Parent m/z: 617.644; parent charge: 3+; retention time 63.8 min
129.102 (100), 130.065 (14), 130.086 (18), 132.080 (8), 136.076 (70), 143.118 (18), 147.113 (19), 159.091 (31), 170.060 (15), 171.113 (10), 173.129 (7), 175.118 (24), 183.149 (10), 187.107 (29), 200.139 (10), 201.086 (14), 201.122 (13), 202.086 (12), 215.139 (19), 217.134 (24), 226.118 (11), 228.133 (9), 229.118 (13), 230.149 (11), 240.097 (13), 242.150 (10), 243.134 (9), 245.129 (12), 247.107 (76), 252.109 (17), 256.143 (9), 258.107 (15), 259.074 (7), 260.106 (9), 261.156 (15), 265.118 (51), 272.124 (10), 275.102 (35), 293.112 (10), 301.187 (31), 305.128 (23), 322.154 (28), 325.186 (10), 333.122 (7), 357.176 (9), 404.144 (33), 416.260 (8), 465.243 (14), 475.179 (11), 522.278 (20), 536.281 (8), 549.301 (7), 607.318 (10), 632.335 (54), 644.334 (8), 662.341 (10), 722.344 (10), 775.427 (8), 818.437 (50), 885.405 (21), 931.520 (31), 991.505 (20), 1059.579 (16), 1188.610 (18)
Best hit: EYEAAVEQLK(cm)SEQIR
Probability correct: 75%
Ions assigned: immonium Y at 136.076, y1 at 175.118, AAV internal at 242.150, a2 at 265.118, EAA internal at 272.124, b2-H2O at 275.102, b2 at 293.112, VEQ internal at 357.176, b3-H2O at 404.144, y3 at 416.260, b4-H2O at 475.179, y5 at 632.335, y6 at 818.437, y7 at 931.520, y8 at 1059.579, y9 at 1188.610

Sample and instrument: The study's record names Caenorhabditis elegans and Homo sapiens. The digestion used trypsin. Instrument: Q Exactive HF, HCD.